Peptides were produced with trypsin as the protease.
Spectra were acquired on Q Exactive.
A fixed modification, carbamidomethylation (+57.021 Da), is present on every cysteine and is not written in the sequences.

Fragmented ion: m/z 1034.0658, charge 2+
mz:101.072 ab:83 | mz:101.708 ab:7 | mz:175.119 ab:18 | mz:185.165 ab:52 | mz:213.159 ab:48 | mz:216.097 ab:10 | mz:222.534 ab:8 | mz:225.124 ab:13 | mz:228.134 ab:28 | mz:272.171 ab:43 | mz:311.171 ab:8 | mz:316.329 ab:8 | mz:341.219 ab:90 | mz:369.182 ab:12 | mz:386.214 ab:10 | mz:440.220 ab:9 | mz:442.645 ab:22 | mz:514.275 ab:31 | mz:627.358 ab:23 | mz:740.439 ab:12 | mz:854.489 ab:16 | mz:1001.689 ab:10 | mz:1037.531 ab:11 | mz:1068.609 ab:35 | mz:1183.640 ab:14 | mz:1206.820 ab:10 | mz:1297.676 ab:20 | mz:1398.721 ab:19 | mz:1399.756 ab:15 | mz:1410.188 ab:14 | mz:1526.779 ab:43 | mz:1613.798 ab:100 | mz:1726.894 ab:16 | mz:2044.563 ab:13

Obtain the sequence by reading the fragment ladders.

A neutral mass of 2066.117 Da follows from the precursor at m/z 1034.0658 with charge 2+.

Beginning at water plus a proton (19.018), read the y ions from the C-terminus:
y1 175.119: +156.101 = R
y2 272.171: +97.052 = P
y3 386.214: +114.043 = N
y4 514.275: +128.061 = Q
y5 627.358: +113.083 = L/I
y6 740.439: +113.081 = L/I
y7 854.489: +114.050 = N
y9 1068.609: +214.120 = a mass that would fit L/I + T
y10 1183.640: +115.031 = D
y11 1297.676: +114.036 = N
y12 1398.721: +101.045 = T
y(n) 1526.779: +128.058 = a mass that would fit Q, or A + G
y(n) 1613.798: +87.019 = S
y(n) 1726.894: +113.096 = L/I
Final y -> MH+: 340.23 = an unresolved gap

b series | from N-terminus | start H+ (1.007):
b2 213.159: +212.152 = a mass that would fit L/I + V
b3 341.219: +128.060 = Q

These singly charged ions give only part of the sequence: <212.152>QLS<128.058>TND<214.120>NLLQNPR. Mass does not tell L from I, so L stands for either.

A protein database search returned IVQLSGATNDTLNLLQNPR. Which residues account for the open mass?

212.152 Da is IV, whose residues add up to 212.152.
128.058 Da is GA, whose residues add up to 128.059.
214.120 Da is TL, whose residues add up to 214.132.
Whole peptide: calculated 2066.112 Da, measured 2066.117.

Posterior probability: 0.99
What each peak is: y15 = 1613.798; b3 = 341.219; immonium Q = 101.072; a2 = 185.165; b2 = 213.159; y14 = 1526.779; y2 = 272.171; y9 = 1068.609; y4 = 514.275; internal VQ = 228.134; y5 = 627.358; y11 = 1297.676; y12 = 1398.721; y1 = 175.119; y16 = 1726.894; y7 = 854.489; y10 = 1183.640; y6 = 740.439; y3-NH3 = 369.182; internal TN = 216.097; y3 = 386.214